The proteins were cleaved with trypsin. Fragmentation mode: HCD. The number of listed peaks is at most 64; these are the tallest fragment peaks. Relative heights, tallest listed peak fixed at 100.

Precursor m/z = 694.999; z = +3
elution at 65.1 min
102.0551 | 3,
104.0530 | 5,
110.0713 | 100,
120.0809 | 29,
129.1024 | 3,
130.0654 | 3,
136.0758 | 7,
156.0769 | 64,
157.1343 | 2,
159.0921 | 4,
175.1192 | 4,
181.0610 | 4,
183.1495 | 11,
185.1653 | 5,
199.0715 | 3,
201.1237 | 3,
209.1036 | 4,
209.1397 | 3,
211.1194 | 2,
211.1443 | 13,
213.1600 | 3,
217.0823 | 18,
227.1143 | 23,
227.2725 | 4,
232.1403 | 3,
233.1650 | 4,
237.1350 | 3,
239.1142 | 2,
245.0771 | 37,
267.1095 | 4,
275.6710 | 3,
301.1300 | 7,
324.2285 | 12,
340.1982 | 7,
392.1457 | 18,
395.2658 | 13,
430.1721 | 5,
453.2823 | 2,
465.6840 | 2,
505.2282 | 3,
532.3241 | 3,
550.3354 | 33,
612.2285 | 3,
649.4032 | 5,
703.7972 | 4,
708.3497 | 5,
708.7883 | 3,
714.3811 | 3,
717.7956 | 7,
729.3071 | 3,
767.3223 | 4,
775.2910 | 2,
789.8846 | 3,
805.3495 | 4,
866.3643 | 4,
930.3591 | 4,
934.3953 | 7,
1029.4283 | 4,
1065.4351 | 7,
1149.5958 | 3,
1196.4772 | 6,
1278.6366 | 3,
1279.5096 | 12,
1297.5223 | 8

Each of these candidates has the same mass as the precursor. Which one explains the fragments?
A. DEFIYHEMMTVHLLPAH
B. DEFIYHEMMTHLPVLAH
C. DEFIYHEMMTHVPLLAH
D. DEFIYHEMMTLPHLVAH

Select C (DEFIYHEMMTHVPLLAH).

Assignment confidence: high, 99%
Fragment matches:
- imm(E), 102.0551
- imm(M), 104.0530
- imm(H), 110.0713
- imm(F), 120.0809
- imm(Y), 136.0758
- y1, 156.0769
- internal-PL-CO, 183.1495
- y2-H2O, 209.1036
- internal-HV-CO, 209.1397
- internal-TH-CO, 211.1194
- internal-PL, 211.1443
- a2, 217.0823
- y2, 227.1143
- internal-HV, 237.1350
- internal-TH, 239.1142
- b2, 245.0771
- internal-HE, 267.1095
- y5^2, 275.6710
- internal-YH, 301.1300
- internal-PLL, 324.2285
- y3, 340.1982
- b3, 392.1457
- internal-PLLA, 395.2658
- internal-YHE, 430.1721
- y4, 453.2823
- b4, 505.2282
- y5, 550.3354
- y6, 649.4032
- y12^2, 708.3497
- b11-H2O^2, 708.7883
- b11^2, 717.7956
- b12^2, 767.3223
- y13^2, 789.8846
- b6, 805.3495
- b7, 934.3953
- b8, 1065.4351
- y10, 1149.5958
- b9, 1196.4772
- y11, 1278.6366
- b10-H2O, 1279.5096
- b10, 1297.5223